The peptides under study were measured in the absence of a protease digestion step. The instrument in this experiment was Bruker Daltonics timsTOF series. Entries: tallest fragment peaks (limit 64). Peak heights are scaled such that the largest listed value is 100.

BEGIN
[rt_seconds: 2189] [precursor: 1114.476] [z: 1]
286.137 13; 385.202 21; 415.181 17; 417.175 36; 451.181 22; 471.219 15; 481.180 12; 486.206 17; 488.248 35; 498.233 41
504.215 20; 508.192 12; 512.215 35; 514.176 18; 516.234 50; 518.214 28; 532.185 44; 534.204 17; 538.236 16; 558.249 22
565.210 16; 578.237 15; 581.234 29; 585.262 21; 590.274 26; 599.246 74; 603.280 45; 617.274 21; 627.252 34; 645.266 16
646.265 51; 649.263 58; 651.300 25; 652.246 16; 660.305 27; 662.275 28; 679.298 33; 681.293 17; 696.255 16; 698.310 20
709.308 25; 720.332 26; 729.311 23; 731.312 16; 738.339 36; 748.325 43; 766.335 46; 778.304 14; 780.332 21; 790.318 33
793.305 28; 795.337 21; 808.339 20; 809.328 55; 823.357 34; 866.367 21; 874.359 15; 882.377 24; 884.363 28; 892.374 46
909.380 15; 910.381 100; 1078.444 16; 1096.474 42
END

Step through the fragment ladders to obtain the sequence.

Precursor neutral mass is 1113.469 Da (m/z 1114.476, charge state 1+).

y-ion series, C-terminus onward, starting at 19.018 (water plus a proton):
y? 512.215: +493.197 = an unassigned stretch
y? 599.246: +87.031 = S
y? 698.310: +99.064 = V
y? 884.363: +186.053 = a gap consistent with A + D, or E + G
Step from the last y ion to MH+: 230.11 = a gap consistent with M + V

b ions read from the N-terminal end; the starting point is a proton (1.007):
b? 417.175: +416.168 = an unassigned stretch
b? 516.234: +99.059 = V
b? 603.280: +87.046 = S
b? 766.335: +163.055 = Y
b? 823.357: +57.022 = G
b? 910.381: +87.024 = S
Last b ion to whole peptide (MH+, less water): 186.08 = W

What the steps support is <gap 230.11><gap 186.053>VSYGSW; they leave the rest open.

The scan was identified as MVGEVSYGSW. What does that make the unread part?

230.11 Da is MV, whose residues add up to 230.109.
186.053 Da is GE, whose residues add up to 186.064.
The whole peptide comes to 1113.480 Da, against 1113.469 measured.

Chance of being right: 99%
Annotation: VGE internal 286.137, VGEV internal 385.202, b(4) 417.175, a(5) 488.248, b(5)-H2O 498.233, y(4) 512.215, b(5) 516.234, y(5)-H2O 581.234, b(6)-H2O 585.262, y(5) 599.246, b(6) 603.280, y(6) 698.310, a(7) 738.339, b(7)-H2O 748.325, b(7) 766.335, y(7)-H2O 809.328, b(8) 823.357, y(8)-H2O 866.367, y(8) 884.363, b(9)-H2O 892.374, b(9) 910.381, p-H2O 1096.474